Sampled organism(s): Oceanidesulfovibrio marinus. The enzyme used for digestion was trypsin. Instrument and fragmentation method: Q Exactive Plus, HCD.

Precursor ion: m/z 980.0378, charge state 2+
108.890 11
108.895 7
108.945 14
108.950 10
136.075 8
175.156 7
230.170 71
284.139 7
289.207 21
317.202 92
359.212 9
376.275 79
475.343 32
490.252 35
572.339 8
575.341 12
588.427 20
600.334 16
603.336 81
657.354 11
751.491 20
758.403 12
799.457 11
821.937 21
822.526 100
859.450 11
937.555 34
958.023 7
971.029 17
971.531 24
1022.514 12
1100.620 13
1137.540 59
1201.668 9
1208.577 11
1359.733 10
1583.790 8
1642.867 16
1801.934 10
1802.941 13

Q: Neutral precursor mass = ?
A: 1958.061 Da, obtained as 2 × (m/z − 1.00728).

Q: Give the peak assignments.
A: 376.275 = y1 | 475.343 = y2 | 588.427 = y3 | 751.491 = y4 | 822.526 = y5 | 937.555 = y6 | 1100.620 = y7 | 1201.668 = y8 | 1359.733 = y10 | 1642.867 = y12 | 821.937 = y12^2+ | 317.202 = b1 | 600.334 = b3 | 657.354 = b4 | 758.403 = b5 | 859.450 = b6 | 1022.514 = b7 | 1137.540 = b8 | 1208.577 = b9 | 1583.790 = b12 | 289.207 = a1 | 572.339 = a3 | 971.029 = p-H2O^2+ | 284.139 = int PW | 136.075 = imm(Y) | 230.170 = tag ion | 971.531 = p-H2O^2+ M+1

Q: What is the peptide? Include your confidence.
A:
1) [TMT6plex]-SPWGTTYN[Deamidated]AYLVK[TMT6plex] (prob. 0.99)

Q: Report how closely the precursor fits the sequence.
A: Theoretical m/z 980.0350; mass error +2.8 ppm.

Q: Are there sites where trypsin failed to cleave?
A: No site was missed.